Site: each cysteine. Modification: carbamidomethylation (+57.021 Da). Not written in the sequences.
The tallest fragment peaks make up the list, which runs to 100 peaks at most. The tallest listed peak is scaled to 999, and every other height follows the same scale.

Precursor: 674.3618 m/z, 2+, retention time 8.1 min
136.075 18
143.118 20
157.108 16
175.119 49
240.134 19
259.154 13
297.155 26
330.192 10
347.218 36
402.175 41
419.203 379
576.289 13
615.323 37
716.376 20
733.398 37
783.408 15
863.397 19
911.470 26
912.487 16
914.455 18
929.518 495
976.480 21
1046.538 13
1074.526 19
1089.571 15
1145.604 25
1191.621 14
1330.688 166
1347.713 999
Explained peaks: 175.119: y1 +R, 733.398: y6, 929.518: y8 +PV, 1191.621: y10 +FD, 419.203: b3 +RFD, 615.323: b5 +PV, 783.408: b7 +PA, 911.470: b8 +Q, 1074.526: b9 +Y, 157.108: y1-H2O, 716.376: y6-NH3, 912.487: y8-NH3, 402.175: b3-NH3, 1046.538: a9, 1347.713: prec, 297.155: internal-PAQ, 136.075: imm. Y
Peptide: RFDPVPAQYVR
Confidence: very high, 99%
Mods: none
Chemical formula: C62H94N18O16
Calculated monoisotopic mass: 1346.7095 Da
Error: -0.3 ppm
Share of listed intensity explained: 86%
Bond coverage: 7 of 10
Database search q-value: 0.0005
Neutral mass: 1346.709 Da

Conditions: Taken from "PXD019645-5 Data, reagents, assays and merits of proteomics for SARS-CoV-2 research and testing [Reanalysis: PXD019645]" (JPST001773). Protease for the digest: trypsin. What were the spectra measured on? Orbitrap Fusion Lumos.